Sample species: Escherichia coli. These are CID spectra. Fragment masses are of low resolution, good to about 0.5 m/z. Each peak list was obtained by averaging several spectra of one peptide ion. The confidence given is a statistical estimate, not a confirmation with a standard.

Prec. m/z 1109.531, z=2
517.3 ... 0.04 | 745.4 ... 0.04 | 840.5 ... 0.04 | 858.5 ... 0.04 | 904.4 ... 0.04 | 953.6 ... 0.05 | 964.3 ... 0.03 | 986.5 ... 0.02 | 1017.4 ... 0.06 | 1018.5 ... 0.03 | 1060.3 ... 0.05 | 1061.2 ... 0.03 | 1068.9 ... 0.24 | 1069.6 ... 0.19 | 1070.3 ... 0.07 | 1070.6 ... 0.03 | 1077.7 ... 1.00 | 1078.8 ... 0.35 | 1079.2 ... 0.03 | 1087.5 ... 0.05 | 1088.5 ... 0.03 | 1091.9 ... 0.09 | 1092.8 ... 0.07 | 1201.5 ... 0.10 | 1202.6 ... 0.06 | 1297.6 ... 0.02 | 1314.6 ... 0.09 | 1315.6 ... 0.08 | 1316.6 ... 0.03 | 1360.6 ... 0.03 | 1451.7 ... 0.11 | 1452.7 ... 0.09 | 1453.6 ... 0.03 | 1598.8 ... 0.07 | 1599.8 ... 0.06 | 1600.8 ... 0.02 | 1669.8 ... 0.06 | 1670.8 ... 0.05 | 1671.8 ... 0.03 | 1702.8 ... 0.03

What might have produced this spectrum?
GSM(ox)ASVAFHLNTQLNNGESPK, probability 0.99

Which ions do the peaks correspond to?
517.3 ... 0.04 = y5 | 745.4 ... 0.04 = y7 | 840.5 ... 0.04 = y8-H2O | 858.5 ... 0.04 = y8 | 904.4 ... 0.04 = b9 | 953.6 ... 0.05 = ? | 964.3 ... 0.03 = ? | 986.5 ... 0.02 = y9 | 1017.4 ... 0.06 = b10 | 1018.5 ... 0.03 = b10 iso1 | 1060.3 ... 0.05 = ? | 1061.2 ... 0.03 = ? | 1068.9 ... 0.24 = ? | 1069.6 ... 0.19 = y10-H2O | 1070.3 ... 0.07 = ? | 1070.6 ... 0.03 = ? | 1077.7 ... 1.00 = ? | 1078.8 ... 0.35 = ? | 1079.2 ... 0.03 = ? | 1087.5 ... 0.05 = y10 | 1088.5 ... 0.03 = y10 iso1 | 1091.9 ... 0.09 = ? | 1092.8 ... 0.07 = ? | 1201.5 ... 0.10 = y11 | 1202.6 ... 0.06 = y11 iso1 | 1297.6 ... 0.02 = y12-NH3 | 1314.6 ... 0.09 = y12 | 1315.6 ... 0.08 = y12 iso1 | 1316.6 ... 0.03 = ? | 1360.6 ... 0.03 = b13 | 1451.7 ... 0.11 = y13 | 1452.7 ... 0.09 = y13 iso1 | 1453.6 ... 0.03 = ? | 1598.8 ... 0.07 = y14 | 1599.8 ... 0.06 = y14 iso1 | 1600.8 ... 0.02 = ? | 1669.8 ... 0.06 = y15 | 1670.8 ... 0.05 = y15 iso1 | 1671.8 ... 0.03 = ? | 1702.8 ... 0.03 = ?

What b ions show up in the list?
b9, b10 and b13.

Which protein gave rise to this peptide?
ADP-L-glycero-D-manno-heptose-6-epimerase (hldD, P67910), residues 179 to 199.

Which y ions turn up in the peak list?
y5, y7, y8, y9, y10, y11, y12, y13, y14 and y15.

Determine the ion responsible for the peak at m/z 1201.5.
The signal at m/z 1201.5 corresponds to y11, namely the last 11 residues (NTQLNNGESPK), charge 1+.